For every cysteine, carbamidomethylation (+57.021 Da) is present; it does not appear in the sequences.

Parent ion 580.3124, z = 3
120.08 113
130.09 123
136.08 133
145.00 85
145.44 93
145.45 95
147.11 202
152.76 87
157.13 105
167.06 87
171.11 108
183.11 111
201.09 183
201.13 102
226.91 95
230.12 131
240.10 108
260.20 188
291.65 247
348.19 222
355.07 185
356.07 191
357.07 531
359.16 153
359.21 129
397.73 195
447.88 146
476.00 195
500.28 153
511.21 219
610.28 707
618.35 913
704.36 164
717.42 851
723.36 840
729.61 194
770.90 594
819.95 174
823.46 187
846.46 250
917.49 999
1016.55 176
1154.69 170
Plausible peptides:
1) MQHNVLVAEVTQQ[Deamidated]LK | 80%
2) MQHNVLVAEVTQ[Deamidated]QLK | 15%
The peaks do not settle the modification site.
Species: Homo sapiens; Measured neutral mass: 1737.915 Da
What each peak is, assuming the first: 130.09: y1-NH3; 147.11: y1; 171.11: int(VA); 183.11: int(VT-H2O); 201.09: int(AE); 201.13: int(VT); 230.12: int(TQ); 260.20: y2; 359.21: y6++; 500.28: y4-NH3; 511.21: b4; 610.28: b5; 618.35: y5; 717.42: y6; 723.36: b6; 846.46: y7; 917.49: y8; 1016.55: y9

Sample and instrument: The sample material stems from Homo sapiens. The protease here was trypsin. Fragmentation was carried out by HCD.